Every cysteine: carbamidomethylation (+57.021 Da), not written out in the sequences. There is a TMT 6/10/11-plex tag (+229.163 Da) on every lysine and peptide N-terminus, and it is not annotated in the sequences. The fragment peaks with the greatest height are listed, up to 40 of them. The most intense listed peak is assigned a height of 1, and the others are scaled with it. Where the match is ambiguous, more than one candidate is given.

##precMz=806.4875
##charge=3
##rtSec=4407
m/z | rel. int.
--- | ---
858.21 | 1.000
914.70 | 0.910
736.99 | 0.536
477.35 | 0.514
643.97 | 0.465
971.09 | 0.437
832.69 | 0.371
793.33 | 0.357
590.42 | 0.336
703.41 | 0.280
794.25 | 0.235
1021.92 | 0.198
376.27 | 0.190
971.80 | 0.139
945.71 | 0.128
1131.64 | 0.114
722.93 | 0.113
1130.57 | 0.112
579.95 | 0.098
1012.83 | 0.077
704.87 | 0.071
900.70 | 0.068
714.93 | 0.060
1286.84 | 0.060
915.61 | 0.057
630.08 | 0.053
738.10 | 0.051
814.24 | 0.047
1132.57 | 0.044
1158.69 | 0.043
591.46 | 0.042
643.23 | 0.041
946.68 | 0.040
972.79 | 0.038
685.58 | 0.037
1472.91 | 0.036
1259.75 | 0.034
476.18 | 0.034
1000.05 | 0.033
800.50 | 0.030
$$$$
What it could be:
1. EKPTMLQWIELLTK - 99%
Chemical formula: C104[13C]12H192N21[15N]3O28S
Precursor error: +1.4 ppm
Bonds covered: 8 of 13
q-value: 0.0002
Taxon: Homo sapiens
Order not fixed by the main ion series: E1-L6
Explained peaks: 858.21 b10^2 | 914.70 b11^2 or b4 | 736.99 b8^2 | 477.35 y2 | 643.97 b7^2 | 971.09 b12^2 | 832.69 y5 | 793.33 b9^2 | 590.42 y3 | 703.41 y4 | 1021.92 b13^2 or y13-NH3^2 | 376.27 y1 | 945.71 y6 | 1131.64 y7 | 579.95 b6^2 | 1012.83 b13-H2O^2 | 1286.84 b7 | 1132.57 y7 13C | 1158.69 b6 | 591.46 y3 13C | 946.68 y6 13C | 685.58 y4-H2O | 1472.91 b8 | 1259.75 y8

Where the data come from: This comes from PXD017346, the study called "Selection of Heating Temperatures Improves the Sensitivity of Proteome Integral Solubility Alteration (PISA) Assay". Material from Homo sapiens was analysed. Sample conditions: material: cell line lysate. Peptides were produced with trypsin as the protease. These are CID spectra acquired on Orbitrap Fusion. MS2 resolution: low (0.5 m/z tolerance).